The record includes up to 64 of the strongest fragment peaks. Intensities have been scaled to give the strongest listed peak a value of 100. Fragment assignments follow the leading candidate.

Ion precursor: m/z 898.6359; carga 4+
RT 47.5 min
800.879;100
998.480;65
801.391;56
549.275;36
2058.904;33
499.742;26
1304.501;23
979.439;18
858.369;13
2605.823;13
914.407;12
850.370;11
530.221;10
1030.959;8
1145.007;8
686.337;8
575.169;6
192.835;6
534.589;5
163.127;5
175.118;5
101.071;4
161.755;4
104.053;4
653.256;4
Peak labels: 101.071 -> immonium Q, 104.053 -> immonium M, 175.118 -> y(1), 499.742 -> y(8)^2, 530.221 -> b(4), 549.275 -> y(4), 686.337 -> y(5), 800.879 -> y(14)^2, 979.439 -> y(17)^2, 998.480 -> y(8), 1304.501 -> b(11), 2058.904 -> y(18)
Putative peptide: EDERPAC(cam)TC(cam)NATQTNQDPSMSSLPQSHPNYR (prob. 0.90)
Molecular formula: C143H223N47O56S3; Explained intensity: 69%; Cleavages seen: 9 of 30; Precursor neutral mass: 3590.514 Da; Stretches of unproven order: E1-R4, P5-A11, T12-Q13, N15-D17, P18-L23, P24-S26, P28-Y30

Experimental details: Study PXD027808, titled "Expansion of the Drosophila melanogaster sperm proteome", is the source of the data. Sample species: Drosophila melanogaster. Sample details: strain: w1118; material: sperm from seminal vesicles; time: 7 days old; medium: cornmeal medium. Proteins were cut into peptides with trypsin. Measured on Q Exactive.